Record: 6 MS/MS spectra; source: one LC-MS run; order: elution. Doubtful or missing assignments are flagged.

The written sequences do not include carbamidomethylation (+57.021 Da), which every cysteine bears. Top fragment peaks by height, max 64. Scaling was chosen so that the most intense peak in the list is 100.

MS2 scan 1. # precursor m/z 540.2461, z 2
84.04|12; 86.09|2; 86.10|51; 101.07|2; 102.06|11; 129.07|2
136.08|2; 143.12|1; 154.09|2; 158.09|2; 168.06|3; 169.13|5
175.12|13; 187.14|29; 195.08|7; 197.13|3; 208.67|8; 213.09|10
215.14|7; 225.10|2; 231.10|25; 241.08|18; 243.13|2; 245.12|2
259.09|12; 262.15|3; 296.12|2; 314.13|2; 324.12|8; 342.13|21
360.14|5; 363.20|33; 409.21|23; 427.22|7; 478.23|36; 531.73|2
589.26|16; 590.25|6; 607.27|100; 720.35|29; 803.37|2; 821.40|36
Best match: EETIEDTSR
Estimated confidence: confident, 99%
PTMs: none; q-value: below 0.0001; From protein: Ornithine carbamoyltransferase (RAM_30970, A0A9R0UBA7)
Ion assignments: 175.12 -> y1 +R, 262.15 -> y2 +S, 363.20 -> y3 +T, 478.23 -> y4 +D, 607.27 -> y5 +E, 720.35 -> y6 +I, 821.40 -> y7 +T, 259.09 -> b2 +EE, 360.14 -> b3 +T, 158.09 -> y1-NH3, 245.12 -> y2-NH3, 589.26 -> y5-H2O, 241.08 -> b2-H2O, 342.13 -> b3-H2O, 102.06 -> a1, 231.10 -> a2, 531.73 -> parent-NH3++, 187.14 -> internal TI-CO, 197.13 -> internal TI-H2O, 215.14 -> internal TI, 243.13 -> internal IE, 84.04 -> imm(E-H2O), 86.10 -> imm(L/I)

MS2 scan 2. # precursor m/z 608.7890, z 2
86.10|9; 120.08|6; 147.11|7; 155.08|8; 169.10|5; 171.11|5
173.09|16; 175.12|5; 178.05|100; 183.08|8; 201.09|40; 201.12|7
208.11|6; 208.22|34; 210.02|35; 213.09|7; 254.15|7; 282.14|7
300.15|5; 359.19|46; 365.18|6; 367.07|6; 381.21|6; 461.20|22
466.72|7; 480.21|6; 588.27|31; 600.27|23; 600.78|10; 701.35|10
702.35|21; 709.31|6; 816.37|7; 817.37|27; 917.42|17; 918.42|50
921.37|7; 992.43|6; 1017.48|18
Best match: EAVTDLGGDPDK
Estimated confidence: confident, 99%
PTMs: none; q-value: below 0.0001; From protein: Aconitate hydratase A (RAM_25225, A0A9R0NZK6)
Ion assignments: 147.11 -> y1 +K, 359.19 -> y3 +PD, 588.27 -> y6 +GGD, 701.35 -> y7 +L, 816.37 -> y8 +D, 917.42 -> y9 +T, 201.09 -> b2 +EA, 300.15 -> b3 +V, 183.08 -> b2-H2O, 282.14 -> b3-H2O, 173.09 -> a2, 86.10 -> imm(L/I)

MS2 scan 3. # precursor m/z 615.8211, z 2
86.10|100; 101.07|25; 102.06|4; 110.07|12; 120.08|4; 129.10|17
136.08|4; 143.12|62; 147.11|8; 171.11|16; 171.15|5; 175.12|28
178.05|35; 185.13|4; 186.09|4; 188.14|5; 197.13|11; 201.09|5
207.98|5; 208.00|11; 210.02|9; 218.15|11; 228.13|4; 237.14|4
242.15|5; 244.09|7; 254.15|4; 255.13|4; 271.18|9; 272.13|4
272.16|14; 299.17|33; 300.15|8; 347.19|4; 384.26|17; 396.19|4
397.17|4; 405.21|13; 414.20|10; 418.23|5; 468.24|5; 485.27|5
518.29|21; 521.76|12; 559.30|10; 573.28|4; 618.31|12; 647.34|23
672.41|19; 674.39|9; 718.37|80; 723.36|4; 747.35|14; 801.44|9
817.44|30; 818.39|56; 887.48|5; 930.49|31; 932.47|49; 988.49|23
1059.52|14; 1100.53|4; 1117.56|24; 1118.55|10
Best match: LGQDVAELTER
Estimated confidence: confident, 99%
PTMs: none; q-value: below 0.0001; From protein: Uncharacterized protein (RAM_38880, A0A9R0UCX5)
Ion assignments: 175.12 -> y1 +R, 405.21 -> y3 +TE, 518.29 -> y4 +L, 647.34 -> y5 +E, 718.37 -> y6 +A, 817.44 -> y7 +V, 932.47 -> y8 +D, 171.11 -> b2 +LG, 299.17 -> b3 +Q, 414.20 -> b4 +D, 521.76 -> y9-H2O++, 1100.53 -> y10-NH3, 396.19 -> b4-H2O, 397.17 -> b4-NH3, 143.12 -> a2, 271.18 -> a3, 186.09 -> internal GQ, 201.09 -> internal AE, 244.09 -> internal QD, 86.10 -> imm(L/I), 101.07 -> imm(Q), 102.06 -> imm(E)

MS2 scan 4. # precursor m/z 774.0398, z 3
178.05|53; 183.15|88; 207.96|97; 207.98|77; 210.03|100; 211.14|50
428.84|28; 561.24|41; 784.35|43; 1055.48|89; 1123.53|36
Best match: LPPYYHPGANSPEIEYM(+15.99)IGR
Estimated confidence: possible, 60%
Ion assignments: 784.35 -> y6, 1123.53 -> y9 +PEI, 1055.48 -> y18++, 211.14 -> b2 +LP, 183.15 -> a2, 561.24 -> internal PYYH

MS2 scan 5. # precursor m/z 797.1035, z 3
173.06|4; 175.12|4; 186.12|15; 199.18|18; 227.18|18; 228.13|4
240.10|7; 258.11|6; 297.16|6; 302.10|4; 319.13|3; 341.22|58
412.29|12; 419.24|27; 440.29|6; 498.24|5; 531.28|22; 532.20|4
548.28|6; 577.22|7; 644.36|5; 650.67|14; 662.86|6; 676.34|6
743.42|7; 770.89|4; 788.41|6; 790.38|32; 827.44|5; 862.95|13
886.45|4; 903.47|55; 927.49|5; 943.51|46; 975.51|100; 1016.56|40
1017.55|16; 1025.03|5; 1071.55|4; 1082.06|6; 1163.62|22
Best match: LLNVPQALSEPRPPIM(+15.99)IGGGGEK
Estimated confidence: probable, 90%
PTMs: oxidation on M16; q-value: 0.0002; From protein: Luciferase-like monooxygenase (RAM_02925, A0A9R0NR31)
Ion assignments: 1071.55 -> y11, 662.86 -> y13++ +PR, 770.89 -> y15++ +SE, 827.44 -> y16++ +L, 862.95 -> y17++ +A, 975.51 -> y19++ +PQ, 1025.03 -> y20++ +V, 1082.06 -> y21++ +N, 227.18 -> b2 +LL, 341.22 -> b3 +N, 440.29 -> b4 +V, 943.51 -> b17++, 199.18 -> a2, 412.29 -> a4, 228.13 -> internal LN, 297.16 -> internal PQA
Probably co-isolated: GDEQFILNQEPFR, 2+, precursor 796.89. Ions: 173.06 -> b2, 175.12 -> y1, 302.10 -> b3, 419.24 -> y3, 548.28 -> y4, 577.22 -> b5, 676.34 -> y5, 790.38 -> y6, 903.47 -> y7, 1163.62 -> y9

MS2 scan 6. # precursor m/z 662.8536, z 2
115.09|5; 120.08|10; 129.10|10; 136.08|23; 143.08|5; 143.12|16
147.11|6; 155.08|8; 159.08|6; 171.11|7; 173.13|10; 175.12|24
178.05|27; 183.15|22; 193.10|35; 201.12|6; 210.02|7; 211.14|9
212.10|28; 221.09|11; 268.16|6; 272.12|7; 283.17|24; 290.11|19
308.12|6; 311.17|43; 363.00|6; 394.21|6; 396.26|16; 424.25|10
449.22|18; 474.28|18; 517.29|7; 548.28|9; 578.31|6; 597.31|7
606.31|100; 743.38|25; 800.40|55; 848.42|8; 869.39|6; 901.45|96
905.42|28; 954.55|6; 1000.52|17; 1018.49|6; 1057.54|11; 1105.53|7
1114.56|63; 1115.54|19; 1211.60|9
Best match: LPGGVTGPGDLWR
Estimated confidence: confident, 99%
PTMs: none; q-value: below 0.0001; From protein: 6-deoxyerythronolide-B synthase (RAM_03165, A0A9R0NR65)
Ion assignments: 175.12 -> y1 +R, 474.28 -> y3 +LW, 743.38 -> y6 +PGD, 800.40 -> y7 +G, 901.45 -> y8 +T, 1000.52 -> y9 +V, 1057.54 -> y10 +G, 1114.56 -> y11 +G, 1211.60 -> y12 +P, 606.31 -> y12++, 211.14 -> b2 +LP, 268.16 -> b3 +G, 424.25 -> b5 +GV, 597.31 -> y12-H2O++, 183.15 -> a2, 396.26 -> a5, 155.08 -> internal PG, 159.08 -> internal TG, 173.13 -> internal VT-CO, 201.12 -> internal VT, 212.10 -> internal PGG, 311.17 -> internal PGGV
Probably co-isolated: GYSLGNWVCAAK, 2+, precursor 663.32. Ions: 147.11 -> y1, 221.09 -> b2, 308.12 -> b3, 449.22 -> y4, 548.28 -> y5, 905.42 -> y8

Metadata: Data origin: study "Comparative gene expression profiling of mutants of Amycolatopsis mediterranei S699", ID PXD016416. The origin of the sample is Amycolatopsis mediterranei S699. Sample conditions: material: cells. The proteins were cleaved with trypsin. Instrument | Q Exactive.